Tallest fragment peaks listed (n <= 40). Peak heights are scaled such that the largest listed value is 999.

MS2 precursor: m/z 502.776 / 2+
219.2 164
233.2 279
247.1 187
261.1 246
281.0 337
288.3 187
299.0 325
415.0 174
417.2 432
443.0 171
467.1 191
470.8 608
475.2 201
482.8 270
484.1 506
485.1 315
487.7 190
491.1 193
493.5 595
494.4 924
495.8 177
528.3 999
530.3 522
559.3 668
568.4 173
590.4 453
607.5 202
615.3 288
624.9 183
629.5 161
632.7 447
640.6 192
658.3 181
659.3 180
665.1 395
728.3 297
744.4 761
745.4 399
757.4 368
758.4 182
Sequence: M(+15.99)LDVLELR (99%)
Elemental formula: C43H77N11O14S | Share of listed intensity explained: 28% | Precursor neutral mass: 1003.537 Da
Peak assignments: y6 (744.4); p-H2O++ (493.5); y4 (530.3); y3 (417.2); y6 isotope (745.4); a2 (233.2); b2 (261.1); b4 (475.2); y2 (288.3); y5 (629.5)

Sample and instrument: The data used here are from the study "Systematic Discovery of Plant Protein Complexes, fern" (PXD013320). Taxonomy: Ceratopteris richardii. Sample conditions: run type: fraction series; material: frond extract; extract: native extract, size exclusion chromatography. The enzyme used for digestion was trypsin. Spectra were acquired on Orbitrap Fusion. Fragment m/z values are accurate only to about 0.5.